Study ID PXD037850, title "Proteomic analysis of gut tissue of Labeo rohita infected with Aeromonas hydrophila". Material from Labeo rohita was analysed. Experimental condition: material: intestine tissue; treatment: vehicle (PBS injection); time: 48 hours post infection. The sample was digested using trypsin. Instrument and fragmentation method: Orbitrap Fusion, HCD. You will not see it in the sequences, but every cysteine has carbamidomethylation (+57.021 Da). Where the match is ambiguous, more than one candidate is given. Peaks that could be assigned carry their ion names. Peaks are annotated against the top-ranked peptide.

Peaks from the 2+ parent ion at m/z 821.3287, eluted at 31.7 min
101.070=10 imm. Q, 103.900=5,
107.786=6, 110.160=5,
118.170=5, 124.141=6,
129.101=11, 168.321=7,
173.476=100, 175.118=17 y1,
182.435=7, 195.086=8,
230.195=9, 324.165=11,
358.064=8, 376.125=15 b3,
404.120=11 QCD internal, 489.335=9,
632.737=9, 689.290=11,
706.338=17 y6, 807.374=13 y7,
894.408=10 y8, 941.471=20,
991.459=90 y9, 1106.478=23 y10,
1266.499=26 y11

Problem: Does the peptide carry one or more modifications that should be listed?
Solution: No, none to report.

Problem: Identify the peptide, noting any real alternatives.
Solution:
* CSQCDPSTSEDSIR (0.99)

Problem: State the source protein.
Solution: Tumor necrosis factor alpha-induced 2-like protein (ROHU_032047, A0A498LI06), residues 666 to 679; the same sequence is also encoded elsewhere (other genes: 1).

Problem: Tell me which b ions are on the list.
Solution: b3.